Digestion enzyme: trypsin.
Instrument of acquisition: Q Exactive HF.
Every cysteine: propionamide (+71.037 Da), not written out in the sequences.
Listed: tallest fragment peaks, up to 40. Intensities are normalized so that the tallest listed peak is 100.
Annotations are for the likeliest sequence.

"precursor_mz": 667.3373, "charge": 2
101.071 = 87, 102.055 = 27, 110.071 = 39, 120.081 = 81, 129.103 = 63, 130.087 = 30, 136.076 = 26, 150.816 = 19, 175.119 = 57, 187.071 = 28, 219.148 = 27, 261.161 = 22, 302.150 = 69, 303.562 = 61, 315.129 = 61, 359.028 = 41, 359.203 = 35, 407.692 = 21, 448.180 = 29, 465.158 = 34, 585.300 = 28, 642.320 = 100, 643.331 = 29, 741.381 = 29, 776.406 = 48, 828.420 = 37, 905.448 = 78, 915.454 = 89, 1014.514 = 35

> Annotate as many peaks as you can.
y1+: 175.119
y3+: 359.203
y5+: 585.300
y6+: 642.320
y7+: 741.381
y8+: 828.420
y9+: 915.454
y10+: 1014.514
b3-H2O+: 302.150
imm E: 102.055
imm F: 120.081

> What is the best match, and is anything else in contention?
ATFVSSVGPESPR
Posterior probability: 90%

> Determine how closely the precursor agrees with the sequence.
Referenced to the computed m/z of 667.3410, the error is -5.5 ppm.

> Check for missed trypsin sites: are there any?
None.

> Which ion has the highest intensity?
Assignment for m/z 642.320: y6+, i.e. the last 6 residues (GPESPR), charge 1+.